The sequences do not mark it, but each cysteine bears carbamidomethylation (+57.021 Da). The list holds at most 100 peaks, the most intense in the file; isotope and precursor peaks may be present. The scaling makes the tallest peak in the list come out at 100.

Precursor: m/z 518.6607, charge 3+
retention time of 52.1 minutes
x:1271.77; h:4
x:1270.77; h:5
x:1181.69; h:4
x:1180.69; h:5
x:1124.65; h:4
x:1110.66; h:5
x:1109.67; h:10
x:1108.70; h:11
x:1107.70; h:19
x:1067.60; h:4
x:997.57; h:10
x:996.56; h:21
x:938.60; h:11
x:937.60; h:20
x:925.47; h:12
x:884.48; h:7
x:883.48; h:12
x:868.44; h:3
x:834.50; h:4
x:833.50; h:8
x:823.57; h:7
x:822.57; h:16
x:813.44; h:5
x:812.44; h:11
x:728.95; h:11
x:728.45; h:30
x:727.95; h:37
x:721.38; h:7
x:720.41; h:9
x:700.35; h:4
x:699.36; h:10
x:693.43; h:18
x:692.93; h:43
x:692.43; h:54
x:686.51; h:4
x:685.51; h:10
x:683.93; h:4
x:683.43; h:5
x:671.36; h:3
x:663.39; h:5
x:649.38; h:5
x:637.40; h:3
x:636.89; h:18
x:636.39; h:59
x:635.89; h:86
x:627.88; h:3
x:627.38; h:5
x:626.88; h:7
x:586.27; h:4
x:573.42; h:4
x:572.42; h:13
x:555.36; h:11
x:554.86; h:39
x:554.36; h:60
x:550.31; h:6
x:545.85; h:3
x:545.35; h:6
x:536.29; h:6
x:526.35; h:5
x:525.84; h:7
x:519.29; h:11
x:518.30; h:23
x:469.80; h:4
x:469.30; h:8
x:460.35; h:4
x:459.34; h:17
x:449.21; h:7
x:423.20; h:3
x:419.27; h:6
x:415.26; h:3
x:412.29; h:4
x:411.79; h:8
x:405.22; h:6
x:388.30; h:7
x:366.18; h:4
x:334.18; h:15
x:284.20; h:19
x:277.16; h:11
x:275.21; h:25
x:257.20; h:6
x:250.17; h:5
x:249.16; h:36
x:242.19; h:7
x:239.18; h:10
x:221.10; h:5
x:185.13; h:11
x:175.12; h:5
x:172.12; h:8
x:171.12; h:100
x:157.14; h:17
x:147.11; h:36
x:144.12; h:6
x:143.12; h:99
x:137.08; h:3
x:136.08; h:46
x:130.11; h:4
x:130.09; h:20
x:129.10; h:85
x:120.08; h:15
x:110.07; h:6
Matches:
1. VALYGIDHLIALKK (near certain, 99%)
Molecular formula: C74H124N18O18; Calculated monoisotopic mass: 1552.9341 Da; Precursor mass error: +16.8 ppm; Cleavages seen: 13 of 13; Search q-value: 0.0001; Neutral mass: 1552.960 Da
Fragment annotation: 171.12 b2, 143.12 a2, 635.89 y11 2+, 129.10 y1-H2O, 554.36 y10 2+, 636.39 y11 2+ isotope, 692.43 y12 2+, 136.08 Y immonium, 692.93 y12 2+ isotope, 554.86 y10 2+ isotope, 727.95 y13 2+, 147.11 y1, 249.16 internal LY-CO, 728.45 y13 2+ isotope, 275.21 y2, 130.09 y1-NH3, 937.60 y8, 284.20 b3, 1107.70 y10, 693.43 y12 2+ 2nd isotope, 636.89 y11 2+ 2nd isotope, 459.34 y4, 157.14 internal AL-CO, 822.57 y7, 334.18 internal LYG, 572.42 y5, 277.16 internal LY, 1108.70 y10 isotope, 728.95 y13 2+ 2nd isotope, 555.36 y10 2+ 2nd isotope, 938.60 y8 isotope, 185.13 internal AL, 685.51 y6, 469.30 y8 2+, 411.79 y7 2+, 172.12 b2 isotope, 388.30 y3, 626.88 y11-H2O 2+, 242.19 internal LK, 525.84 y9 2+, 823.57 y7 isotope, 449.21 internal YGID, 110.07 H immonium, 144.12 a2 isotope, 257.20 y2-H2O, 405.22 internal ALYG, 545.35 y10-H2O 2+, 683.43 y12-H2O 2+, 1270.77 y11, 250.17 internal LY-CO isotope, 627.38 y11-H2O 2+ isotope, 221.10 internal YG, 526.35 y9 2+ isotope, 469.80 y8 2+ isotope, 573.42 y5 isotope, 412.29 y7 2+ isotope, 683.93 y12-H2O 2+ isotope, 366.18 internal IDH, 1271.77 y11 isotope, 130.11 y1-H2O isotope, 686.51 y6 isotope, 637.40 y11 2+ 3rd isotope, 627.88 y11-H2O 2+ 2nd isotope, 137.08 Y immonium isotope, 423.20 internal GIDH, 545.85 y10-H2O 2+ isotope

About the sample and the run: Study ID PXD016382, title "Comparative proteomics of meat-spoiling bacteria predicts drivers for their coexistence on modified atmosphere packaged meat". Recorded for this sample: material: bacterial cells; medium: meat simulation medium; time: exponential growth phase. Proteins were subjected to digestion with trypsin. How were the spectra acquired? On Q Exactive HF-X, using HCD.